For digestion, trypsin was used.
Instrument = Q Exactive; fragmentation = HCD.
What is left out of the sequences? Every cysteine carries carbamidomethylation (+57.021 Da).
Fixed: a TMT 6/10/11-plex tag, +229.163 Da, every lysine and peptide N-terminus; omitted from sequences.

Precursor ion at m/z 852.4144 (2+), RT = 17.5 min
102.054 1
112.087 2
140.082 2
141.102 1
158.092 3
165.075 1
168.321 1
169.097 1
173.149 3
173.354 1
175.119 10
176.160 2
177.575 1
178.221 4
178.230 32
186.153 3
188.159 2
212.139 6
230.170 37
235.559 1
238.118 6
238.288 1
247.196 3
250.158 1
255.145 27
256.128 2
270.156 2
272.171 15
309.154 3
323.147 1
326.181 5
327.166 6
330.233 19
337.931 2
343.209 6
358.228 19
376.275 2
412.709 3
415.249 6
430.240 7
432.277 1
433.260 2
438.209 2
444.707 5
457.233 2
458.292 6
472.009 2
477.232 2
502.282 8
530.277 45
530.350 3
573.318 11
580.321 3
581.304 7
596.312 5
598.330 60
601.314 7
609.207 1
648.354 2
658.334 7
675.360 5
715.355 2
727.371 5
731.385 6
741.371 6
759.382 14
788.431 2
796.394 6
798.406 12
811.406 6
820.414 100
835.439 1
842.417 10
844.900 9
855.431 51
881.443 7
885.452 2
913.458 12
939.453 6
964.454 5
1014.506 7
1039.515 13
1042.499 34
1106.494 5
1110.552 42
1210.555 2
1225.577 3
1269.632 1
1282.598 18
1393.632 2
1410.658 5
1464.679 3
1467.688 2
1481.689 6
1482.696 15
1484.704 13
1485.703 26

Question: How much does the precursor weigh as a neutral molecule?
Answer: 1702.814 Da, from (m/z − 1.00728) × 2.

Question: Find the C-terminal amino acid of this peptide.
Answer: Arginine, symbol R.

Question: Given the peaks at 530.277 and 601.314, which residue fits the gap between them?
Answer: The interval measures 71.037 and matches alanine (A), residue mass 71.037.

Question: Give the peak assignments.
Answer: 820.414 (precursor-64^2) | 598.330 (y6) | 530.277 (b3) | 1110.552 (y12-64) | 230.170 (cleaved tag) | 1042.499 (b9-64) | 255.145 (y2-17) | 330.233 (a1) | 358.228 (b1) | 1282.598 (y14-64) | 272.171 (y2) | 759.382 (b6) | 1039.515 (y11-64) | 798.406 (y8) | 913.458 (b8-64) | 573.318 (a4) | 175.119 (y1) | 842.417 (b7-64) | 502.282 (a3) | 881.443 (y9-64) | 581.304 (y6-17) | 601.314 (b4) | 658.334 (b5) | 430.240 (y4) | 731.385 (a6) | 238.118 (int PAS-18) | 415.249 (b2) | 327.166 (int PASA) | 741.371 (b6-18) | 343.209 (y3) | 326.181 (y3-17) | 1106.494 (b9) | 727.371 (y7) | 580.321 (y6-18) | 158.092 (y1-17) | 1225.577 (y13-64) | 256.128 (int PAS) | 112.087 (R-17 immonium) | 102.054 (E immonium)

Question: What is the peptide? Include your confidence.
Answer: QGDAGTM[Oxidation]AEPASAPR (firm)

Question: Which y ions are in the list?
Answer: y1, y2, y3, y4, y6, y7 and y8.

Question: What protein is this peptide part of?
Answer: Uncharacterized protein C9orf40 homolog (Q66H24), residues 44 to 58.

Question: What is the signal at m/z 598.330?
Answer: Identity of m/z 598.330: y6 - the last 6 residues (PASAPR), charge 1+.